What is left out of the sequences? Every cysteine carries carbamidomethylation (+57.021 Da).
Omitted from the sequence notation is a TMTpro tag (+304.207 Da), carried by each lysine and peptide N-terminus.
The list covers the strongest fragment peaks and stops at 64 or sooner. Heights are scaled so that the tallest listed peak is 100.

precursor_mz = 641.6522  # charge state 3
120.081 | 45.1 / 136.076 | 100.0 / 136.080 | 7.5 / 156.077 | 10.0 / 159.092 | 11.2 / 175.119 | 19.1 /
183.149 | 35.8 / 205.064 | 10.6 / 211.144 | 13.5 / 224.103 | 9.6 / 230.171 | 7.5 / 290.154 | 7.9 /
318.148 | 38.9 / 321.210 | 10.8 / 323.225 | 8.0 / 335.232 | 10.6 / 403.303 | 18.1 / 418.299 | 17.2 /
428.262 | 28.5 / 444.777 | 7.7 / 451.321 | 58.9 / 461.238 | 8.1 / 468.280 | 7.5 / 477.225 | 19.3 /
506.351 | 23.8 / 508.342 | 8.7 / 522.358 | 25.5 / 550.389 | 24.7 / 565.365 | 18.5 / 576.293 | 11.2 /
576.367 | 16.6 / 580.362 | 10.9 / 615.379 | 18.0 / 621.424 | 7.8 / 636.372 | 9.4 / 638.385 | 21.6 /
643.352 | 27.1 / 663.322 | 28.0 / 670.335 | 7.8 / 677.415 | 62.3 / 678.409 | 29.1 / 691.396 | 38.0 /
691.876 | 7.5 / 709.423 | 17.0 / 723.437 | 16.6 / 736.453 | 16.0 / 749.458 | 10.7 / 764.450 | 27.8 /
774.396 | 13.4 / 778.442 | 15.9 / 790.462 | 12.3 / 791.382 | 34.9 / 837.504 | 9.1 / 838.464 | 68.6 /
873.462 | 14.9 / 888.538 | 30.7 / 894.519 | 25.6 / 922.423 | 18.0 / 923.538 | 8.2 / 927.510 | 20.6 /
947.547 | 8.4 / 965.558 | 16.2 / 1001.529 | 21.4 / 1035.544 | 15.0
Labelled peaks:
y1 +R: 175.119
y4 +GNM: 477.225
y5 +V: 576.293
y6 +S: 663.322
y7 +Q: 791.382
y8 +M: 922.423
b1 +Y: 468.280
b3 +LG: 638.385
b4 +A: 709.423
b5 +E: 838.464
b6 +Y: 1001.529
imm. Y: 136.076
Match: YLGAEYMQSVGNMR (firm, 99%)
Formula: C77[13C]7H132N20[15N]2O25S2; Monoisotopic mass: 1921.9351 Da; Matched intensity: 28%; Bond coverage: 10 of 13; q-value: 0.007; Source protein: Serotransferrin (Tf, Q921I1); Measured neutral mass: 1921.935 Da; Order not shown by the fragments: L2-G3, G11-M13

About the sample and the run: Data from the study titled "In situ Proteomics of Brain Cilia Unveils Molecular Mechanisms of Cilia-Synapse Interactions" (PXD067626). Sample organism: Mus musculus. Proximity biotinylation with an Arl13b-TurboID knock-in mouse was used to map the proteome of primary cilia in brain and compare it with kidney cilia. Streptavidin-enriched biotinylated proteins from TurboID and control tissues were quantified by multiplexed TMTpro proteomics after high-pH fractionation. Sample conditions: extract: streptavidin-enriched biotinylated proteins; fraction: fraction 7. The peptides come from proteins digested with trypsin. Fragment ions were generated by HCD.